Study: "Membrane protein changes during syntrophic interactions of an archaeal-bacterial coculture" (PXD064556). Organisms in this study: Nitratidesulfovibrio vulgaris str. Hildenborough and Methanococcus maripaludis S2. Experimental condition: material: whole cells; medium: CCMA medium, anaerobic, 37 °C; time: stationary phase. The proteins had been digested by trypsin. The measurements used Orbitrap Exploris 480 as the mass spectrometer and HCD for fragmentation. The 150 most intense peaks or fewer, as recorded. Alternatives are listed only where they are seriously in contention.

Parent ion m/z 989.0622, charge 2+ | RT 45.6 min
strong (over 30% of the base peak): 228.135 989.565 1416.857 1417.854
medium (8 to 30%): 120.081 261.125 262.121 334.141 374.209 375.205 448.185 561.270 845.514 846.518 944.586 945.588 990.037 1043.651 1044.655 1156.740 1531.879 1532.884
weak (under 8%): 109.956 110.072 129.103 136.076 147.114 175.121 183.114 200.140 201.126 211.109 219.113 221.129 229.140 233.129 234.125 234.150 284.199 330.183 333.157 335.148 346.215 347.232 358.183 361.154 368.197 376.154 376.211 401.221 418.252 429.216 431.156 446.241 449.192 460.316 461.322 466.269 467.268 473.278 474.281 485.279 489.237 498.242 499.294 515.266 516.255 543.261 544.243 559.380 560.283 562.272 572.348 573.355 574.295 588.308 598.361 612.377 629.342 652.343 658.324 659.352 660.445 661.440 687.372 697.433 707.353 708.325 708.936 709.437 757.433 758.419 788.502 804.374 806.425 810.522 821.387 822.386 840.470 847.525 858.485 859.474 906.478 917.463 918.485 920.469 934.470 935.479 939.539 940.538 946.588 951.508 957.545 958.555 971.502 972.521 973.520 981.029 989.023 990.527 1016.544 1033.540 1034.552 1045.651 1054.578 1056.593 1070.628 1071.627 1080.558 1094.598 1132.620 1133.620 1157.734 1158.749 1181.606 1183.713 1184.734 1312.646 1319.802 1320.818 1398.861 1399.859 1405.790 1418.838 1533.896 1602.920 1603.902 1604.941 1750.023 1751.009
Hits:
#1 INFADPYIVVGQTVLLSK | 99%
Elemental formula: C93H149N21O26
Intensity explained: 65%
Bonds covered: 13 of 17
Source protein: Amino acid ABC transporter, periplasmic amino acid-binding protein (DVU_0966, Q72DG3)
Stretches of unproven order: I1-N2, G11-T13, L16-S17
Ion assignments:
228.135 → b2
1416.857 → y13
1417.854 → y13+i
1043.651 → y10
845.514 → y8
375.205 → b3
944.586 → y9
1044.655 → y10+i
561.270 → b5
334.141 → int FAD
448.185 → int NFAD
374.209 → int PYI
846.518 → y8+i
1156.740 → y11
945.588 → y9+i
1531.879 → y14
120.081 → imm F
261.125 → int PY
262.121 → int NF
1532.884 → y14+i
460.316 → y4
1157.734 → y11+i
473.278 → int PYIV
129.103 → y1-H2O
821.387 → b7
934.470 → b8
333.157 → int NFA
1319.802 → y12
233.129 → int PY-CO
347.232 → y3
572.348 → int PYIVV
211.109 → b2-NH3
1602.920 → y15
446.241 → b4
544.243 → b5-NH3
136.076 → imm Y
183.114 → int TV-H2O
376.211 → b3+i
708.936 → y13(2+)
200.140 → a2
562.272 → b5+i
376.154 → int DPY
229.140 → b2+i
543.261 → b5-H2O
559.380 → y5
234.125 → int NF-CO
147.114 → y1
1033.540 → b9
935.479 → b8+i
822.386 → b7+i
489.237 → int DPYI
709.437 → y13(2+)+i
429.216 → b4-NH3
1533.896 → y14+2i
219.113 → int FA
1034.552 → b9+i
449.192 → int NFAD+i
757.433 → y14-H2O(2+)
335.148 → int FAD+i
474.281 → int PYIV+i
358.183 → b3-NH3
201.126 → int TV
1045.651 → y10+2i
1132.620 → b10
847.525 → y8+2i
946.588 → y9+2i
573.355 → int PYIVV+i
1133.620 → b10+i
461.322 → y4+i
906.478 → a8
658.324 → b6